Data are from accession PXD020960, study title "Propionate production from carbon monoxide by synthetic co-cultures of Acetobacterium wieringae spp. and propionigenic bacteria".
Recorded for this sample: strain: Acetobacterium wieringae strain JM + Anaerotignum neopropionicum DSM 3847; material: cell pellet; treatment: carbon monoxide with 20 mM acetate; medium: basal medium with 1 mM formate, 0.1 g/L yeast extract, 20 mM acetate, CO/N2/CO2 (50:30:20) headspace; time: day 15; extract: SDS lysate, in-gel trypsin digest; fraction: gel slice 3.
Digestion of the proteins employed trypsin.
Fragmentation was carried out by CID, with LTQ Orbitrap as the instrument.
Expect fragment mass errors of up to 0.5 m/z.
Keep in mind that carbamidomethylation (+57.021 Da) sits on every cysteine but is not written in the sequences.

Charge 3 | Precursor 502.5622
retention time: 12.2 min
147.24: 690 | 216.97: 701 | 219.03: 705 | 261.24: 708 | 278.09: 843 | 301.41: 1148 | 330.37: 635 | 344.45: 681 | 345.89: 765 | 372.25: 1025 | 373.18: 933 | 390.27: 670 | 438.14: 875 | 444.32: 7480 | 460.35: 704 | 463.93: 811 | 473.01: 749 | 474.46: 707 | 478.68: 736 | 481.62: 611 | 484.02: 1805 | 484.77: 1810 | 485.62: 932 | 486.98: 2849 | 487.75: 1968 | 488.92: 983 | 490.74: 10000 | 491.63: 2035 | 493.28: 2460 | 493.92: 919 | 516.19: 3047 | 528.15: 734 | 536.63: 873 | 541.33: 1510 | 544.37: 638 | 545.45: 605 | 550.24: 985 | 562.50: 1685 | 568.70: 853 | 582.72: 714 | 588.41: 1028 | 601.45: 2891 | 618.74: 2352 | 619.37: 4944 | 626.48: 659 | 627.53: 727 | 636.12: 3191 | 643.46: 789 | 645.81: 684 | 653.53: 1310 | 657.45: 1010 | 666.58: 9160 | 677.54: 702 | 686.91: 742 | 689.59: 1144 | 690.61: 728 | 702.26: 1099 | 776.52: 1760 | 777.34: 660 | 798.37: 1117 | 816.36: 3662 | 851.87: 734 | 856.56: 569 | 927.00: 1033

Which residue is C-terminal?
That is lysine (K).

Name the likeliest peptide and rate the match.
* TDEAVDANAGATENK, confident, 99%

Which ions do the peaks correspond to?
444.32 b9++, 619.37 y6, 816.36 b8, 516.19 b5, 486.98 y10-H2O++, 562.50 y5, 798.37 b8-H2O, 702.26 b7, 372.25 y3-H2O, 438.14 y9++, 463.93 b10-H2O++, 345.89 y7++, 261.24 y2, 216.97 b2, 147.24 y1, 390.27 y3, 544.37 y5-H2O

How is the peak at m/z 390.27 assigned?
You are looking at y3 at m/z 390.27, which corresponds to the last 3 residues (ENK), charge 1+.

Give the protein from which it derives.
Lipoprotein (CLNEO_00350, A0A136WHT5, Anaerotignum neopropionicum), residues 24 to 38.

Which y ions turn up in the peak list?
y1, y2, y3, y5, y6, y7 and y9.